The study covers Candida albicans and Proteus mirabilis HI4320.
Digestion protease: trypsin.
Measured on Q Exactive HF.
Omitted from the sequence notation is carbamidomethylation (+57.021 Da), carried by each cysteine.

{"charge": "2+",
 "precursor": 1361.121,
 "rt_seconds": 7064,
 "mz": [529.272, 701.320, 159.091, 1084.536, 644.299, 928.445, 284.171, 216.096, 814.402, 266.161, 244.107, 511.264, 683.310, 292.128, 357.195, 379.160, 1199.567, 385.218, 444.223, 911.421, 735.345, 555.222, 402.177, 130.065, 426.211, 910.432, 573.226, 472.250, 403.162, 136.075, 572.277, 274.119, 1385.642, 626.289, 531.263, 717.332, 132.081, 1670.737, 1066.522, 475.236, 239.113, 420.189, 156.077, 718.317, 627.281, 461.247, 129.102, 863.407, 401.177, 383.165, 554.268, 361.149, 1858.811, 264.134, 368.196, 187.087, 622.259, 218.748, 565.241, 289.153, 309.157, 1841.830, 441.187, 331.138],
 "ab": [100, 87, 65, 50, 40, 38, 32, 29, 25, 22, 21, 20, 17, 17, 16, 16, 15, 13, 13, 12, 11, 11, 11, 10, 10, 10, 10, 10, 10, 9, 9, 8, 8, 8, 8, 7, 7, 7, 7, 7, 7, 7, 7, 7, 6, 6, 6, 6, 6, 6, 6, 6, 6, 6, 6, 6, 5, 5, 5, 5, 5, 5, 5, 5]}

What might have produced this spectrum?
LGWSQYQSTGNNWDGVNIGN[Deamidated]GSTHK (prob. 99%)

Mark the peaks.
284.17 = y2; 385.22 = y3; 472.25 = y4; 529.27 = y5; 644.30 = y6; 701.32 = y7; 814.40 = y8; 928.45 = y9; 1084.54 = y11; 1199.57 = y12; 1385.64 = y13; 1670.74 = y16; 1858.81 = y18; 357.20 = b3; 444.22 = b4; 572.28 = b5; 735.35 = b6; 863.41 = b7; 129.10 = y1-H2O; 266.16 = y2-H2O; 368.20 = y3-NH3; 511.26 = y5-H2O; 626.29 = y6-H2O; 683.31 = y7-H2O; 910.43 = y9-H2O; 911.42 = y9-NH3; 1066.52 = y11-H2O; 426.21 = b4-H2O; 554.27 = b5-H2O; 717.33 = b6-H2O; 718.32 = b6-NH3; 216.10 = int. SQ; 239.11 = int. TH; 244.11 = int. GW; 264.13 = int. QY-CO; 274.12 = int. WS; 292.13 = int. QY; 331.14 = int. GWS; 361.15 = int. SQY-H2O; 379.16 = int. SQY; 383.17 = int. GSTH; 402.18 = int. WSQ; 420.19 = int. QYQ; 565.24 = int. WSQY; 136.08 = imm(Y); 159.09 = imm(W)

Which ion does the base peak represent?
The ion at m/z 529.272 is y5, corresponding to the last 5 residues (GSTHK), charge 1+.

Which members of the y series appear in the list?
y2, y3, y4, y5, y6, y7, y8, y9, y11, y12, y13, y16 and y18.

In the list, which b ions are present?
b3, b4, b5, b6 and b7.

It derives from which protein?
Outer membrane protein A (ompA, B4EVD6, Proteus mirabilis), residues 34 to 58.